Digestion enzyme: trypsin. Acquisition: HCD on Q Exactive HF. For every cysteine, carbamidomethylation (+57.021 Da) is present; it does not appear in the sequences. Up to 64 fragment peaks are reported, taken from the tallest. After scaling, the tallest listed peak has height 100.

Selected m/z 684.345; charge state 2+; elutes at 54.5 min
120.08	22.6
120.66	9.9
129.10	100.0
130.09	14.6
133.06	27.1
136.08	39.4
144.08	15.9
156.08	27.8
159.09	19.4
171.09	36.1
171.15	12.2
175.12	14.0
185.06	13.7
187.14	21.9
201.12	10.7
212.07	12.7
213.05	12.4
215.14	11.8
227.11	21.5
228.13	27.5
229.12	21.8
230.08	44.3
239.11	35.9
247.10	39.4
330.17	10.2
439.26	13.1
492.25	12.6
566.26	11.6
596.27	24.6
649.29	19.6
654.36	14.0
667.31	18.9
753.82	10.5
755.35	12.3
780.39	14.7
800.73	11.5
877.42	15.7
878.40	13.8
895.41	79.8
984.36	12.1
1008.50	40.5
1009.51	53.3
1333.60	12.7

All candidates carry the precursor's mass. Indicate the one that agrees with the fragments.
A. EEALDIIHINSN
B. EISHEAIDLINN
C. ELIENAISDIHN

EISHEAIDLINN, choice B.

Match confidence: confident, 99%
Fragment ions:
133.06	y1
247.10	y2
330.17	b3
596.27	b5
667.31	b6
780.39	b7
895.41	b8
1008.50	b9
230.08	y2-NH3
649.29	b6-H2O
877.42	b8-H2O
215.14	a2